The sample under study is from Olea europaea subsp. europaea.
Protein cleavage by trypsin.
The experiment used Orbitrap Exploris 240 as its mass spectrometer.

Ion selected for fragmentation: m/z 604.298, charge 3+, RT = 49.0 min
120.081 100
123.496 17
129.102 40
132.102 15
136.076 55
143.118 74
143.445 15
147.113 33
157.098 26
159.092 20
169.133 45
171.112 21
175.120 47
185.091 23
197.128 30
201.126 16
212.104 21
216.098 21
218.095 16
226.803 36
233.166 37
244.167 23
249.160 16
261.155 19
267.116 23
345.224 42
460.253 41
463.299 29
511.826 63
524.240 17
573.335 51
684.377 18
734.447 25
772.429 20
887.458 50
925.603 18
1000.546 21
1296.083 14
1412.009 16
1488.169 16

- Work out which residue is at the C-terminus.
  Residue: arginine (R).

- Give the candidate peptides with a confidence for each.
  GIMYTNMLDAQIDAVR (99%)

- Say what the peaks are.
  136.076 -> imm. Y | 143.118 -> a2 | 171.112 -> b2 | 175.120 -> y1 | 345.224 -> y3 | 460.253 -> y4 | 573.335 -> y5 | 684.377 -> y6-NH3 | 772.429 -> y7 | 887.458 -> y8 | 1000.546 -> y9